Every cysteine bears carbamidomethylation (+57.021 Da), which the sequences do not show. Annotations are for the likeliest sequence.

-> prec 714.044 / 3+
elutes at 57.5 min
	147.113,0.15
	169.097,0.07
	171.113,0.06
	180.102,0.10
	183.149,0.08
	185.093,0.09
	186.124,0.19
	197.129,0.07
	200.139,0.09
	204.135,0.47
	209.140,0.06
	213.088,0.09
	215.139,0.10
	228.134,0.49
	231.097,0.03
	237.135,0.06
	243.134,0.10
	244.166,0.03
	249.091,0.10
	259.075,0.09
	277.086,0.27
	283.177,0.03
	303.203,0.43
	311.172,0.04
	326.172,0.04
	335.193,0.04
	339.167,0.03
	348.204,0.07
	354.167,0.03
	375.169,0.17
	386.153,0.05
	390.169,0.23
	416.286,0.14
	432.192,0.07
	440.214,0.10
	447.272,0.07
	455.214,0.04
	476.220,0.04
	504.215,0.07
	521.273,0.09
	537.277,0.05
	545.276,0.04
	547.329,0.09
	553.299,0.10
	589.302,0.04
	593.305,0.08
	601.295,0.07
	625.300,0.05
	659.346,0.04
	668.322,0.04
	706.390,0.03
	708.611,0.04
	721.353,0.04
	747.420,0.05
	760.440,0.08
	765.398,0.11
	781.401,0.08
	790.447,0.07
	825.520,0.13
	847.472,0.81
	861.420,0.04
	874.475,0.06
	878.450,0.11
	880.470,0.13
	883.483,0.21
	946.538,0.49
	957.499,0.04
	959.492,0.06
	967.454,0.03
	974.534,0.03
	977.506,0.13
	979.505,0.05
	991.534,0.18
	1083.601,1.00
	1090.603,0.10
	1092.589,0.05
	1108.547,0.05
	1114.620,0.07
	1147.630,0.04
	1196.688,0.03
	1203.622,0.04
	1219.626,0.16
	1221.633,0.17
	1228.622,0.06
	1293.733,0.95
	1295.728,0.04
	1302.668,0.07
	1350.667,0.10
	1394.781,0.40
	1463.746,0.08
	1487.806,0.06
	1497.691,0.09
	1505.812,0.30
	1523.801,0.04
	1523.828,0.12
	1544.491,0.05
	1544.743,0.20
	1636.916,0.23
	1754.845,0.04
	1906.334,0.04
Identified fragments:
y1	147.11
y2	204.14
y3	303.20
y4	416.29
y5	547.33
y7	760.44
y8	847.47
y9	946.54
y10	1083.60
y11	1196.69
y12	1293.73
y13	1394.78
y14	1523.83
y15	1636.92
y16^2+	883.48
b3	228.13
b4	375.17
b5	504.22
y2-18	186.12
y14-18	1505.81
y16-18^2+	874.48
b4-64	311.17
b5-64	440.21
b6-64	553.30
a3	200.14
a5	476.22
internal GI	171.11
internal HV-28	209.14
internal ET-18	213.09
internal EI-28	215.14
internal ET	231.10
internal HV	237.14
internal EI	243.13
internal M[+15.9949]E-28	249.09
internal M[+15.9949]E-18	259.08
internal M[+15.9949]E	277.09
internal PIH	348.20
internal IM[+15.9949]E	390.17
internal SNVM	432.19
internal PIHV	447.27
Rank 1: GGIM[+15.9949]EIETPIHVSNVMIVGK, probability 99%
Elemental formula: C93H158N24O29S2
Backbone bonds with an ion: 16 of 19
Precursor neutral mass: 2139.110 Da

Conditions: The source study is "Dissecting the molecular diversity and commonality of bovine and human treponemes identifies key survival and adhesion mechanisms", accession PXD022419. Recorded for this sample: organism: Treponema phagedenis; material: cell pellet. enzyme=trypsin. Data were collected on Q Exactive.